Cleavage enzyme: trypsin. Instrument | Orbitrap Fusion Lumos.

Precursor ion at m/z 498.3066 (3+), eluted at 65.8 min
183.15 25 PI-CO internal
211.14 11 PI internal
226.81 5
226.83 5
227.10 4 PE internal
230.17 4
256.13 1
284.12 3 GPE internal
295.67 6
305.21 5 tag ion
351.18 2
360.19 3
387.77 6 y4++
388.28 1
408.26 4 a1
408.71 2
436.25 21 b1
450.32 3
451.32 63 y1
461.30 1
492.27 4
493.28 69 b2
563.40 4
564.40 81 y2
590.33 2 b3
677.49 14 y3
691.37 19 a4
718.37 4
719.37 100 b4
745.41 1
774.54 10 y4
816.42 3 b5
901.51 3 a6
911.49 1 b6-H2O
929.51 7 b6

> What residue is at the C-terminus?
That is lysine (K).

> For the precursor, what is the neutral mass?
Neutral mass = 3 × (m/z − 1.00728) = 1491.898 Da.

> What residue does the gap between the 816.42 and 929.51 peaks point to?
Taking the difference yields 113.09, in agreement with leucine or isoleucine (L/I), residue mass 113.08.

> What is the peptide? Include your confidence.
[TMTpro]-MGPEPIIK[TMTpro]
Match confidence: high, 99%

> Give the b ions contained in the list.
b1, b2, b3, b4, b5 and b6.

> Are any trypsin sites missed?
None present.